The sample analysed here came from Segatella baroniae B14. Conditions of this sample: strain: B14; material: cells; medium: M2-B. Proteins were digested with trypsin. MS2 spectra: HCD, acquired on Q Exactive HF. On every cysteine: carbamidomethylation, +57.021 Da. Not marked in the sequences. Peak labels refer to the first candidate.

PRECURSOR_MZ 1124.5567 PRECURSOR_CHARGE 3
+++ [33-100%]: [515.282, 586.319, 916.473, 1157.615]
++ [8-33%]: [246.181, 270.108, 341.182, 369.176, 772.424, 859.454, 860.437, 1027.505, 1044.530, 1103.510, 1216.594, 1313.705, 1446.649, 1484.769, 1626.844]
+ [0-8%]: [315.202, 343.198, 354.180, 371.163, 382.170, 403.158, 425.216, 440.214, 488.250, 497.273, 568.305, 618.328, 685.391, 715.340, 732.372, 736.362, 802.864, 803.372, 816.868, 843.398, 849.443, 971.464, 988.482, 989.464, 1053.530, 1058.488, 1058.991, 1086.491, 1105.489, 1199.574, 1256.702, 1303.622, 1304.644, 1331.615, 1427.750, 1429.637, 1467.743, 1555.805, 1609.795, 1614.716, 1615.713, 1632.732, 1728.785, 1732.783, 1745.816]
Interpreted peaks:
ion	m/z
y2+ +VK	246.181
y5+ +PGD	515.282
y6+ +A	586.319
y7+ +V	685.391
y8+ +S	772.424
y9+ +S	859.454
y10+ +G	916.473
y11+ +Q	1044.530
y12+ +L	1157.615
y14+ +GV	1313.705
y15+ +N	1427.750
y16+ +G	1484.769
y17+ +A	1555.805
y18+ +A	1626.844
b4+	343.198
b6+ +FQ	618.328
b7+ +N	732.372
b9+ +QQ	988.482
b10+ +D	1103.510
b11+ +I	1216.594
b12+ +D	1331.615
b13+ +D	1446.649
b14+ +W	1632.732
b15+ +I	1745.816
y5-H2O+	497.273
y6-H2O+	568.305
y11-NH3+	1027.505
y16-NH3+	1467.743
b7-NH3+	715.340
b8-NH3+	843.398
b9-NH3+	971.464
b10-NH3+	1086.491
b11-NH3+	1199.574
b14-H2O+	1614.716
b14-NH3+	1615.713
b15-NH3+	1728.785
a4+	315.202
a12+	1303.622
PGD internal	270.108
PGDV internal	369.176
Hits:
* TAGIFQNQQDIDDWIAAGNGVLQGSSVAPGDVK | firm
Molecular formula: C146H227N41O51; Monoisotopic mass: 3370.6430 Da; Error: +1.6 ppm; Protein: TonB-dependent receptor, plug (PBR_0181, D8DZX4); Protein positions: 831-863; Measured neutral mass: 3370.648 Da; Residues whose order the peaks leave open: T1-I4, F5-Q6, G20-V21, P29-D31, V32-K33